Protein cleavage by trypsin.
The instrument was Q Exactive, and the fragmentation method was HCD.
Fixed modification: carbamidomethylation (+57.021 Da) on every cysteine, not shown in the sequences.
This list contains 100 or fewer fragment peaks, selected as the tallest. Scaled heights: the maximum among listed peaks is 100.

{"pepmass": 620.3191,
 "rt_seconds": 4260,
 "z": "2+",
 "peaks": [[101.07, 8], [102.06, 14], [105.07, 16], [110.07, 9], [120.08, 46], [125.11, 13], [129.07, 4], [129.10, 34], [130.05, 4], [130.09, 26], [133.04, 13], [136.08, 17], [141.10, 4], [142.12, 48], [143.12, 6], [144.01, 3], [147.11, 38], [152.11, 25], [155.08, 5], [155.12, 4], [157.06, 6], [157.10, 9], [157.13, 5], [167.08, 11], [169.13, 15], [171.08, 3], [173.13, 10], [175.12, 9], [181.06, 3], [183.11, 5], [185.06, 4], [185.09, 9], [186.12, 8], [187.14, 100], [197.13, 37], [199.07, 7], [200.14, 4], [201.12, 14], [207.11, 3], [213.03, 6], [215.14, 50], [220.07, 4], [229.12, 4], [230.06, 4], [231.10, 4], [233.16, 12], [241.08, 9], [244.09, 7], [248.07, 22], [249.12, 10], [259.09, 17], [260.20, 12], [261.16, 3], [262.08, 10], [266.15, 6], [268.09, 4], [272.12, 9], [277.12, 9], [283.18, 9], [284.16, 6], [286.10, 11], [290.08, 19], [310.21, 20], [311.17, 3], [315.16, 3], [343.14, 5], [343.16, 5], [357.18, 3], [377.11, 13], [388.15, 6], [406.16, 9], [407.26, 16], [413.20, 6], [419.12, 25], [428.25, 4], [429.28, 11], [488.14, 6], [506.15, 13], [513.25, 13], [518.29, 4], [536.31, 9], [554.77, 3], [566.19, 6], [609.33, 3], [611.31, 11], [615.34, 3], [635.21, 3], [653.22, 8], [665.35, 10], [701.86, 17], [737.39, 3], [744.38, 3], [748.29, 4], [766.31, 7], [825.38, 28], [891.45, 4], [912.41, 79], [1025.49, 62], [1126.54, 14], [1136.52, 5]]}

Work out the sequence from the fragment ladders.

For the precursor at m/z 620.3191 in charge state 2+, the neutral mass is 1238.624 Da.

y fragments, read from the C-terminus, starting with one water and one proton (19.018):
y1 147.11: +128.09 = K
y2 260.20: +113.09 = L/I
y3 407.26: +147.06 = F
y4 536.31: +129.05 = E
y5 665.35: +129.04 = E
y6 825.38: +160.03 = C(+57.02)
y7 912.41: +87.03 = S
y8 1025.49: +113.08 = L/I
y9 1126.54: +101.05 = T
Last y ion to MH+: 113.09 = L/I

The match is LTLSCEEFIK (calculated mass 1238.622 Da). Note that the steps do not separate L from I.

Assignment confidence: confident, 99%
Annotation: 147.11 y1, 260.20 y2, 407.26 y3, 536.31 y4, 665.35 y5, 825.38 y6, 912.41 y7, 1025.49 y8, 513.25 y8²⁺, 1126.54 y9, 215.14 b2, 129.10 y1-H2O, 130.09 y1-NH3, 518.29 y4-H2O, 554.77 y9-H2O²⁺, 197.13 b2-H2O, 310.21 b3-H2O, 187.14 a2, 611.31 prec-H2O²⁺, 173.13 internal LS-CO, 183.11 internal LS-H2O, 201.12 internal LS, 220.07 internal SC-CO, 230.06 internal SC-H2O, 231.10 internal EE-CO, 233.16 internal FI-CO, 241.08 internal EE-H2O, 248.07 internal SC, 249.12 internal EF-CO, 259.09 internal EE, 261.16 internal FI, 262.08 internal CE-CO, 277.12 internal EF, 290.08 internal CE, 377.11 internal SCE, 388.15 internal EEF-H2O, 406.16 internal EEF, 419.12 internal CEE, 506.15 internal SCEE, 566.19 internal CEEF, 102.06 Imm-E, 120.08 Imm-F, 133.04 Imm-C(cam)